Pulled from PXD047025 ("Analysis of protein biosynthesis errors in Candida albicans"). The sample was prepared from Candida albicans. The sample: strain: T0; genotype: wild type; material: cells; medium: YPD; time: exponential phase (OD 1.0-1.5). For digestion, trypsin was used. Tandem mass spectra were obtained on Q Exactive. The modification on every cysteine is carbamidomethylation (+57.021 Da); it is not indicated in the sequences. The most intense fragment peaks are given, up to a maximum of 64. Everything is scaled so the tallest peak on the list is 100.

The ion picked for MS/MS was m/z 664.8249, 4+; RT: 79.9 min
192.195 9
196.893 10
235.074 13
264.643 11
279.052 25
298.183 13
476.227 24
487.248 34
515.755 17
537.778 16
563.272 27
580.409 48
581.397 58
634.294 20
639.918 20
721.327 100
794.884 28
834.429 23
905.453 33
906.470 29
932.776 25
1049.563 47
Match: GHSHIVQDVTISADGAYALSASWDR (highly likely)
Calculated mass: 2655.2677 Da; Species: Candida albicans; Neutral mass: 2655.270 Da
Ions assigned: {"476.23": "y(3)", "487.25": "b(9)^2", "537.78": "b(10)^2", "634.29": "y(5)", "721.33": "y(6)", "794.88": "b(16)^2", "905.45": "y(8)"}